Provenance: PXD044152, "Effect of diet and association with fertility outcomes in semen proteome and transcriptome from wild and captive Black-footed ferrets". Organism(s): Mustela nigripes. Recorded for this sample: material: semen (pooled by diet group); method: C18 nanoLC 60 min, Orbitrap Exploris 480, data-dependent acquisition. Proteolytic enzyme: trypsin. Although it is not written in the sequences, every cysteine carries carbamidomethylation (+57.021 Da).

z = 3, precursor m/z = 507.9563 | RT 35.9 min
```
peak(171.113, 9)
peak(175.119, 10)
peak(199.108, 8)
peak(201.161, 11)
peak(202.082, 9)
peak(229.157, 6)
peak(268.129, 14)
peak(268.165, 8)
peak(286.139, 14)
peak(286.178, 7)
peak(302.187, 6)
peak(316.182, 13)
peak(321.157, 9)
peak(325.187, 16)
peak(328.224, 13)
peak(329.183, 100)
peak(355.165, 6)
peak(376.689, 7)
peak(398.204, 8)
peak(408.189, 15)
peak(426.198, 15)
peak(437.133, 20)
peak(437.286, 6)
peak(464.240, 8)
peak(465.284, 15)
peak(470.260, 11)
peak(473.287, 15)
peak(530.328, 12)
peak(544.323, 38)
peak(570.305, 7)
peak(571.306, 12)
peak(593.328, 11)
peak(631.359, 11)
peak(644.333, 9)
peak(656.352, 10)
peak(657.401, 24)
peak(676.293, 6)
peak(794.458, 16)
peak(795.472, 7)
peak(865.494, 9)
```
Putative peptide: LPGIFEAHIAGLQR, near certain, 99%
Calculated monoisotopic mass: 1520.8463 Da | Mass error: +0.5 ppm | Measured neutral mass: 1520.847 Da | Order taken from the database: F5-E6, G11-Q13
Assigned peaks: 175.119 [y1], 473.287 [y4], 544.323 [y5], 657.401 [y6], 794.458 [y7], 865.494 [y8], 571.306 [y10(2+)], 656.352 [y12(2+)], 470.260 [y13(3+)], 268.165 [b3]